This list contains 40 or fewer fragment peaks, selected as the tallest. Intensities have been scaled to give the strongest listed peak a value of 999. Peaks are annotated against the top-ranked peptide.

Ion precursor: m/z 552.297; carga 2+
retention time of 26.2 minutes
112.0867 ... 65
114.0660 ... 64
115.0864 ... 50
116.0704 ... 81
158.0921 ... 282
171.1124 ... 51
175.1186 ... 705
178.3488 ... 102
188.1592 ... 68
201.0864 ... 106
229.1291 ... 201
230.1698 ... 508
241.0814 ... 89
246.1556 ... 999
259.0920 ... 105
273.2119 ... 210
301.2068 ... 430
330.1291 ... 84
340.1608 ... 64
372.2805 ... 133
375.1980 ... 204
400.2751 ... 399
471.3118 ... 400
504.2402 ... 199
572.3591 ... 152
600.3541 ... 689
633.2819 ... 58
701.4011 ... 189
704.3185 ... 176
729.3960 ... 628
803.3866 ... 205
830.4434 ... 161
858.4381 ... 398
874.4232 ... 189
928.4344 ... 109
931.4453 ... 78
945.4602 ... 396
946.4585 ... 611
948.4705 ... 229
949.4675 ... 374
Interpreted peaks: [(175.1186, "y1"), (246.1556, "y2"), (375.1980, "y3"), (504.2402, "y4"), (633.2819, "y5"), (704.3185, "y6"), (803.3866, "y7"), (301.2068, "b1"), (400.2751, "b2"), (471.3118, "b3"), (600.3541, "b4"), (729.3960, "b5"), (858.4381, "b6"), (158.0921, "y1-NH3"), (229.1291, "y2-NH3"), (273.2119, "a1"), (372.2805, "a2"), (572.3591, "a4"), (701.4011, "a5"), (830.4434, "a6"), (171.1124, "int(VA)"), (201.0864, "int(AE)"), (241.0814, "int(EE-H2O)"), (259.0920, "int(EE)"), (330.1291, "int(AEE)"), (112.0867, "imm R-NH3"), (230.1698, "cleaved tag")]
Peptide call: [TMT6plex]-AVAEEEAR
Certainty: high
PTMs: a TMT 6/10/11-plex tag on the N-terminus; Calculated mass: 1102.5821 Da; Matched intensity: 76%; Bond coverage: 7 of 7; Measured neutral mass: 1102.579 Da

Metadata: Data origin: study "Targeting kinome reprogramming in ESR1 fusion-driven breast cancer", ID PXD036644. The study's record names Homo sapiens and Mus musculus. Conditions of this sample: material: patient-derived xenograft tumor; clinical group: ER-positive breast cancer; fraction: 04. Enzyme: trypsin. The fragmentation method was HCD, and the measurements were made on LTQ Orbitrap.